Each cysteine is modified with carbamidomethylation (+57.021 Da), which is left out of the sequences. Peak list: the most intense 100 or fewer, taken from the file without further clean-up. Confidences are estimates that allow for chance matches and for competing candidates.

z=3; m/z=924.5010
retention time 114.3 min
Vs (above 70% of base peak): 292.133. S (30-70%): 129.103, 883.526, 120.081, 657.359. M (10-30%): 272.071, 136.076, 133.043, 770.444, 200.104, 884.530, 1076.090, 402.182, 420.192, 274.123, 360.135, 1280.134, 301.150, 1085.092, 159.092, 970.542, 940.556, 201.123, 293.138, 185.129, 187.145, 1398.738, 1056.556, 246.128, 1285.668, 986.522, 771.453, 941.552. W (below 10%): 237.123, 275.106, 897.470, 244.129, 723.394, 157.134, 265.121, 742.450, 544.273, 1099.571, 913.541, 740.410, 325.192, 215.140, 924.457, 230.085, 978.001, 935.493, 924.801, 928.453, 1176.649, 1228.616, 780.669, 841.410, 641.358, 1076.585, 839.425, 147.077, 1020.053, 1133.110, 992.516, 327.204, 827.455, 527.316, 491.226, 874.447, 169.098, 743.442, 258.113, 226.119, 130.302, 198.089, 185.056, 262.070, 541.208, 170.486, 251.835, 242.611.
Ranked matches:
* DKSNVLLLGPTGCGKTLLAQTIAQCL, probability 0.90
Elemental formula: C119H207N33O38S2 | Theoretical neutral mass: 2770.4721 Da | Precursor mass error: +3.3 ppm | Cleavages seen: 9 of 25 | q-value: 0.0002 | Protein: ATP-dependent Clp protease ATP-binding subunit clpX-like, mitochondrial isoform X2 (LOC113493766, A0A7E5VGY0) | Position in protein: 238-263 | Taxon: Trichoplusia ni
Labelled peaks: 133.043 (imm(C(cam))); 226.119 (b2-18); 244.129 (b2); 274.123 (y2-18); 292.133 (y2); 293.138 (y2 M+1); 301.150 (internal SNV); 327.204 (internal NVL); 360.135 (internal AQC); 402.182 (y3-18); 420.192 (y3); 491.226 (y4); 544.273 (b5); 657.359 (b6); 742.450 (a7); 770.444 (b7); 771.453 (b7 M+1); 883.526 (b8); 884.530 (b8 M+1); 940.556 (b9); 941.552 (b9 M+1); 992.516 (y19-18(2+)); 1076.090 (b21-17(2+)); 1076.585 (b21-17(2+) M+1); 1176.649 (b23(2+))

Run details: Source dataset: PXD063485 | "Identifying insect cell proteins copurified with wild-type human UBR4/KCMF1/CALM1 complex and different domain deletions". The analysed material came from Trichoplusia ni. Sample details: strain: High Five cells; material: purified recombinant human UBR4/KCMF1/CALM1 complex with copurified insect proteins; extract: HisTrap affinity and size-exclusion purification. Proteins were proteolysed with Asp-N. Fragment spectra were generated by HCD and measured on Orbitrap Exploris 480.